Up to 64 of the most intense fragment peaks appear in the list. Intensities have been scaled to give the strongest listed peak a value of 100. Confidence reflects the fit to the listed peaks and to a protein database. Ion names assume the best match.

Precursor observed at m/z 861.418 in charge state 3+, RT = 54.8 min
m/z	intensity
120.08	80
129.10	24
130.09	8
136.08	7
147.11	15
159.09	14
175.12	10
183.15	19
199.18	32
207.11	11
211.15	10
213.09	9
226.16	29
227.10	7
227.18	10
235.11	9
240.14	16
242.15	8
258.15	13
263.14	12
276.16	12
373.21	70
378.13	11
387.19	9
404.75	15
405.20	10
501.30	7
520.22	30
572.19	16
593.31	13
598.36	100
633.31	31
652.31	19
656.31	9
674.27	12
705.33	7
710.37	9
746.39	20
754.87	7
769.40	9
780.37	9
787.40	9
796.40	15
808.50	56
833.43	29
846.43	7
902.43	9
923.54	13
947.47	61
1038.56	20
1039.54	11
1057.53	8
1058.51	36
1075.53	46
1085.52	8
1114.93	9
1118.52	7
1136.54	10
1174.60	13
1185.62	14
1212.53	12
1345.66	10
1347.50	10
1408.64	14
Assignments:
  147.11 y1 +K
  276.16 y2 +E
  405.20 y3 +E
  520.22 y4 +D
  633.31 y5 +L
  746.39 y6 +L
  833.43 y7 +S
  947.47 y8 +N
  1075.53 y9 +Q
  1174.60 y10 +V
  1345.66 y12 +GN
  258.15 b2 +EK
  787.40 b6
  902.43 b7 +D
  1136.54 b9 +SF
  1408.64 b12 +TGN
  129.10 y1-H2O
  130.09 y1-NH3
  387.19 y3-H2O
  1057.53 y9-H2O
  1058.51 y9-NH3
  240.14 b2-H2O
  656.31 b5-H2O
  769.40 b6-H2O
  1118.52 b9-H2O
  199.18 int LL-CO
  207.11 int SF-CO
  227.18 int LL
  235.11 int SF
  120.08 imm F
  159.09 imm W
Proposed sequence: EKTEWLDSFTGNVQNSLLDEEK (prob. 0.99)
PTMs: none
Bond coverage: 15 of 21
Protein: Centrosome-associated protein 350 (CEP350, Q5VT06)
Protein's organism: Homo sapiens
Neutral mass: 2581.232 Da
Order taken from the database: E1-K2, T3-L6, S8-F9, G11-N12

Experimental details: Taxon: Homo sapiens. Enzymatic digestion was performed using trypsin. Note that fragmentation was by HCD.